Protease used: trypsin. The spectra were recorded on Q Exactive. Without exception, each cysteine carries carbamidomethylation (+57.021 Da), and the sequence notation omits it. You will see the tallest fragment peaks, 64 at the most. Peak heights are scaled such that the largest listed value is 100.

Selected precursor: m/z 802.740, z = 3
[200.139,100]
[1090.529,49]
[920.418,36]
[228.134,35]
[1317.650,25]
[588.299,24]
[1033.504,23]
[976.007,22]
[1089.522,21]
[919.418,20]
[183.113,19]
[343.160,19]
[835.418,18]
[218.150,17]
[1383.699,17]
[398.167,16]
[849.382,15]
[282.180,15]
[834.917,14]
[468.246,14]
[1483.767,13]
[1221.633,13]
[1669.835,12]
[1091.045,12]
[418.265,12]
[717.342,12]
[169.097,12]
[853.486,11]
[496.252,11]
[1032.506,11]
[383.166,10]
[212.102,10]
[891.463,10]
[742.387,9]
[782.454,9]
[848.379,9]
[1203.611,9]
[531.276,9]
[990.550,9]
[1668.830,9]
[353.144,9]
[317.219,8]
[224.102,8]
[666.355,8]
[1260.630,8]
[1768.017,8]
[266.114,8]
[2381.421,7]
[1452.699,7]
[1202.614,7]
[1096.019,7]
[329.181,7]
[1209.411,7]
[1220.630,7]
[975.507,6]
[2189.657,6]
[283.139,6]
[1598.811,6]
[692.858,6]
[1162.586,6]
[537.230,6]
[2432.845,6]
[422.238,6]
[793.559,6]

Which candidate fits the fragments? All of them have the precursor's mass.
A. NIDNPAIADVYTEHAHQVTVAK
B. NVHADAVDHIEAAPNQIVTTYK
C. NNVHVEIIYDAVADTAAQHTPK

Best fit: A
Count the b and y ions that match: 14 for A, 0 for B and 0 for C.

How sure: 99%
Annotation:
y2	218.150
y3	317.219
y4	418.265
y7	782.454
y8	853.486
y9	990.550
y11	1220.630
y12	1383.699
y15	1668.830
y15++	834.917
y16++	891.463
y18++	975.507
b2	228.134
b3	343.160
y11-NH3	1203.611
b5-NH3	537.230
a2	200.139
int(PAI)	282.180
int(NPA)	283.139
int(QVT)	329.181
int(DNPA)	398.167
int(PAIAD)	468.246
y15++ isotope	835.418
y15 isotope	1669.835
Likely also present: GAGTGGLGLAMEGPSEAK [z=2] - y5 531.276, y6 588.299, y7 717.342, y8 848.379, y9 919.418, y10 1032.506, y11 1089.522, y12 1202.614